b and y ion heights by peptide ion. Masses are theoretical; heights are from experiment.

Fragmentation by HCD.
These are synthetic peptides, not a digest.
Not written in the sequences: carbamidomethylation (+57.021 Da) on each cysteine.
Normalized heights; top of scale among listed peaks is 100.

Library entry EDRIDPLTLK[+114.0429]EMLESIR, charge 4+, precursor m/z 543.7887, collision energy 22
BEGIN PEAKS
- 667.361	100 <y10++>
- 504.278	29 <y4>
- 616.837	28 <y9++>
- 560.295	26 <y8++>
- 726.342	23 <b6>
- 629.289	19 <b5>
- 363.674	15 <b6++>
- 375.235	13 <y3>
- 470.740	12 <b8++>
- 723.903	12 <y11++>
- 420.217	11 <b7++>
- 839.426	10 <b7>
- 515.289	9 <y12+++>
- 778.393	8 <b12++>
- 445.243	7 <y10+++>
- 877.445	7 <y7>
- 772.429	6 <y12++>
- 175.119	5 <y1>
- 712.873	4 <b11++>
- 748.402	4 <y6>
- 309.184	3 <y5++>
- 940.473	3 <b8>
- 315.148	2 <b5++>
END PEAKS

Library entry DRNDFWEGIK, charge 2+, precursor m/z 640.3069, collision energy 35
BEGIN PEAKS
- 1020.417	100 <b8>
- 147.113	55 <y1>
- 501.205	35 <b4>
- 648.274	35 <b5>
- 317.218	34 <y3>
- 834.353	34 <b6>
- 963.396	32 <b7>
- 582.793	27 <y9++>
- 1133.501	17 <b9>
- 260.197	12 <y2>
- 446.261	10 <y4>
- 779.409	8 <y6>
- 417.680	7 <b6++>
- 386.178	6 <b3>
- 482.201	6 <b7++>
- 632.340	6 <y5>
- 1008.479	5 <y8>
- 272.135	4 <b2>
- 510.712	2 <b8++>
- 894.436	2 <y7>
END PEAKS

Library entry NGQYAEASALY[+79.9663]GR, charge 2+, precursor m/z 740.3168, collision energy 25
BEGIN PEAKS
- 1017.440	100 <y9>
- 1180.503	83 <y10>
- 746.323	71 <y6>
- 817.360	68 <y7>
- 300.130	65 <b3>
- 946.403	53 <y8>
- 659.291	30 <y5>
- 463.194	26 <b4>
- 475.170	26 <y3>
- 588.254	25 <y4>
- 232.140	12 <y2>
- 534.231	11 <b5>
- 663.273	11 <b6>
- 654.785	8 <y11++>
- 172.072	6 <b2>
- 175.119	6 <y1>
- 734.310	6 <b7>
- 1005.464	5 <b10>
- 683.295	3 <y12++>
- 892.380	2 <b9>
END PEAKS

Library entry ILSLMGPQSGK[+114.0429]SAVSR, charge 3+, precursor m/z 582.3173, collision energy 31
BEGIN PEAKS
- 594.310	100 <y11++>
- 565.799	81 <y10++>
- 659.830	75 <y12++>
- 759.888	64 <y14++>
- 227.175	44 <b2>
- 905.480	36 <y8>
- 519.289	27 <y5>
- 818.448	26 <y7>
- 1187.613	22 <y11>
- 314.207	18 <b3>
- 262.151	16 <y2>
- 716.372	16 <y13++>
- 1130.591	16 <y10>
- 816.430	12 <y15++>
- 432.257	10 <y4>
- 761.426	10 <y6>
- 361.219	8 <y3>
- 1033.538	7 <y9>
- 175.119	6 <y1>
- 1318.653	5 <y12>
- 453.244	3 <y8++>
- 381.217	2 <y6++>
- 427.292	2 <b4>
- 517.273	2 <y9++>
- 409.728	1 <y7++>
END PEAKS

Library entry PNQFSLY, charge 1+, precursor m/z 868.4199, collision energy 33
BEGIN PEAKS
- 340.162	100 <b3>
- 212.103	42 <b2>
- 487.230	20 <b4>
- 574.262	13 <b5>
- 687.346	6 <b6>
- 182.081	3 <y1>
END PEAKS

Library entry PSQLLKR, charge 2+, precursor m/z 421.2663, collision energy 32
BEGIN PEAKS
- 744.473	100 <y6>
- 529.382	33 <y4>
- 657.441	31 <y5>
- 175.119	25 <y1>
- 372.740	20 <y6++>
- 416.298	18 <y3>
- 185.092	14 <b2>
- 303.214	4 <y2>
- 313.151	4 <b3>
- 426.235	4 <b4>
END PEAKS

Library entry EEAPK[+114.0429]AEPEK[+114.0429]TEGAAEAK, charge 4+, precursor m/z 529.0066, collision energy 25
BEGIN PEAKS
- 622.810	100 <y11++>
- 546.288	16 <y6>
- 415.542	10 <y11+++>
- 595.299	7 <y15+++>
- 218.150	6 <y2>
- 418.230	6 <y4>
- 675.331	6 <y7>
- 776.378	6 <y8>
- 618.978	5 <y16+++>
- 259.092	3 <b2>
- 509.762	3 <y9++>
- 273.648	2 <y6++>
- 330.130	2 <b3>
- 347.193	2 <y3>
- 435.204	2 <b7++>
- 489.267	2 <y5>
- 669.320	2 <b5>
- 687.331	2 <y12++>
- 722.849	2 <y13++>
- 869.400	2 <b7>
- 147.113	1 <y1>
- 245.137	1 <y5++>
- 388.693	1 <y8++>
- 562.948	1 <y14+++>
- 574.283	1 <y10++>
- 1018.516	1 <y9>
END PEAKS